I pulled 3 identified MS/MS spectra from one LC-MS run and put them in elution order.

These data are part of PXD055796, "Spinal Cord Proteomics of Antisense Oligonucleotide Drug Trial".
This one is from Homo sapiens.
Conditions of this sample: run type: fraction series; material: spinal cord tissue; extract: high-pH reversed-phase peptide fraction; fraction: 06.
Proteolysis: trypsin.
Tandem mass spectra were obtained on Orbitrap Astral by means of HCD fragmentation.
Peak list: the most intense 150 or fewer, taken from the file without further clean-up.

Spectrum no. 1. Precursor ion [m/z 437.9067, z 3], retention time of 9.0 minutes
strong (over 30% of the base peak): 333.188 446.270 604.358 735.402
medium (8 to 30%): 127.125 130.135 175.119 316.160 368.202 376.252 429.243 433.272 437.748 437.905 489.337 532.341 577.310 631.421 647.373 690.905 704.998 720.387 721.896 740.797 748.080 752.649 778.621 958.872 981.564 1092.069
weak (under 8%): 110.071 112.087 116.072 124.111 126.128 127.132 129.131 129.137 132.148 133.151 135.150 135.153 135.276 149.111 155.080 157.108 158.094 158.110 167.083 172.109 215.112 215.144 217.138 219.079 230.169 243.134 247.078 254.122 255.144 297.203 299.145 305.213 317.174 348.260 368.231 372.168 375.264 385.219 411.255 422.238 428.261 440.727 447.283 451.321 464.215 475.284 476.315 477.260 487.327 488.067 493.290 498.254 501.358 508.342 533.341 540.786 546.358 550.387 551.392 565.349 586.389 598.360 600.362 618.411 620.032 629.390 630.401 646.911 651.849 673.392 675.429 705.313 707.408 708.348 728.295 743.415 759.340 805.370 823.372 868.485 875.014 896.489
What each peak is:
- 112.087: immonium R-NH3
- 126.128: reporter
- 127.125: reporter
- 127.132: reporter
- 129.131: reporter
- 129.137: reporter
- 130.135: reporter
- 132.148: reporter
- 133.151: reporter
- 135.150: reporter
- 135.153: reporter
- 157.108: y_1-H2O
- 158.094: y_1-NH3
- 175.119: y_1
- 215.112: y_2-NH3
- 305.213: intact tag
- 316.160: y_3-NH3
- 333.188: y_3
- 348.260: a_1
- 376.252: b_1
- 428.261: y_4-H2O
- 429.243: y_4-NH3
- 437.905: precursor³⁺
- 446.270: y_4
- 489.337: b_2
- 577.310: y_5
- 604.358: b_3
- 707.408: a_4
- 708.348: y_6
- 735.402: b_4
- 805.370: y_7-H2O
- 823.372: y_7
Leading candidate: [TMTpro]-ALDMMLTGR
Estimated probability: 99%
PTMs: a TMTpro tag on the N-terminus; Chemical formula: C49[13C]7H99N13[15N]2O16S2; Taxon: Homo sapiens

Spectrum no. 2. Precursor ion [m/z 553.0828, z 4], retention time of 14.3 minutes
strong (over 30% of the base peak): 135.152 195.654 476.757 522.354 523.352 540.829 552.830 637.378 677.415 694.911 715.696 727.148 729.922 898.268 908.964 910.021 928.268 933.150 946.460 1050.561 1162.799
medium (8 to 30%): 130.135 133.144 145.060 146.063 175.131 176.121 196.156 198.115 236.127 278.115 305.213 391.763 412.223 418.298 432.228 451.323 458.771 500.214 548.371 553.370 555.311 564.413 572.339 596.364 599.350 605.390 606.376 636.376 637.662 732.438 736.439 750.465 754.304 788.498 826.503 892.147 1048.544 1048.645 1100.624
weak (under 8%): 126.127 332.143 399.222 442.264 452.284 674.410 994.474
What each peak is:
- 126.127: reporter
- 130.135: reporter
- 133.144: reporter
- 135.152: reporter
- 305.213: intact tag
- 418.298: b_1
- 451.323: y_1
- 522.354: y_2
- 552.830: precursor⁴⁺
- 596.364: y_8²⁺
- 637.378: y_3
- 674.410: b_3
- 750.465: y_4
- 1100.624: b_7-H2O
Leading candidate: [TMTpro]-IQQIETTLNILDAK[TMTpro] at M+1
Estimated probability: 90%
PTMs: a TMTpro tag on the N-terminus and a TMTpro tag on K14; Chemical formula: C86[13C]14H172N20[15N]4O30; Taxon: Homo sapiens

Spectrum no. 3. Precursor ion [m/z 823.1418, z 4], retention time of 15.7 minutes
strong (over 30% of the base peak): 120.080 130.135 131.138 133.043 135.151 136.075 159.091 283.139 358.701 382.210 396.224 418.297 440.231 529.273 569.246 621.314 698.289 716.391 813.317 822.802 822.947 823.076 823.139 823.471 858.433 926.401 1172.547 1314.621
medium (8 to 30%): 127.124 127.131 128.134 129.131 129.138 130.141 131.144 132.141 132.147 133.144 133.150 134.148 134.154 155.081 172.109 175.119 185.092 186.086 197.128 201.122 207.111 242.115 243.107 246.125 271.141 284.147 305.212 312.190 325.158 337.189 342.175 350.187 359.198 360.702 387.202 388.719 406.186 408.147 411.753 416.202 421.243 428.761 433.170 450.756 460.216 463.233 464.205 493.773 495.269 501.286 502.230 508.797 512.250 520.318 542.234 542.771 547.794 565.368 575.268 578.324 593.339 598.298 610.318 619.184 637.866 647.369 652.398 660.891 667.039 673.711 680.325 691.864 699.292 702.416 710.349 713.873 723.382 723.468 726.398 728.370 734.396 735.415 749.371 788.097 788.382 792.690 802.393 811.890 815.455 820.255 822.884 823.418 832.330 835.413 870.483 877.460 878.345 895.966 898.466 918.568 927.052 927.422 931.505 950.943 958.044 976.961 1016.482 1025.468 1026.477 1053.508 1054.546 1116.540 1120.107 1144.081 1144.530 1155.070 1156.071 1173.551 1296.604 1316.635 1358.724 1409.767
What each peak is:
- 120.080: immonium F
- 127.124: reporter
- 127.131: reporter
- 128.134: reporter
- 129.131: reporter
- 129.138: reporter
- 130.135: reporter
- 130.141: reporter
- 131.138: reporter
- 131.144: reporter
- 132.141: reporter
- 132.147: reporter
- 133.043: immonium C(cam)
- 133.144: reporter
- 133.150: reporter
- 134.148: reporter
- 134.154: reporter
- 135.151: reporter
- 136.075: immonium Y
- 159.091: immonium W
- 175.119: y_1
- 283.139: int(PGQ)
- 305.212: intact tag
- 382.210: int(PGQV)
- 406.186: y_3
- 418.297: b_1
- 529.273: int(PGQVF)
- 569.246: y_4
- 647.369: b_3
- 698.289: y_5
- 699.292: y_5+i
- 716.391: b_4-H2O
- 734.396: b_4
- 811.890: y_14-H2O²⁺
- 813.317: y_6
- 926.401: y_7
- 1025.468: y_8
- 1026.477: y_8+i
- 1144.530: b_7
- 1172.547: y_9
- 1173.551: y_9+i
- 1296.604: b_9-H2O
- 1314.621: b_9
Leading candidate: [TMTpro]-LNDSYSC[Carbamidomethyl]LGWFSPGQVFVLDEYC[Carbamidomethyl]AR at M+2
Estimated probability: 99%
PTMs: a TMTpro tag on the N-terminus, carbamidomethylation on C7 and carbamidomethylation on C23; Chemical formula: C142[13C]7H216N34[15N]2O44S2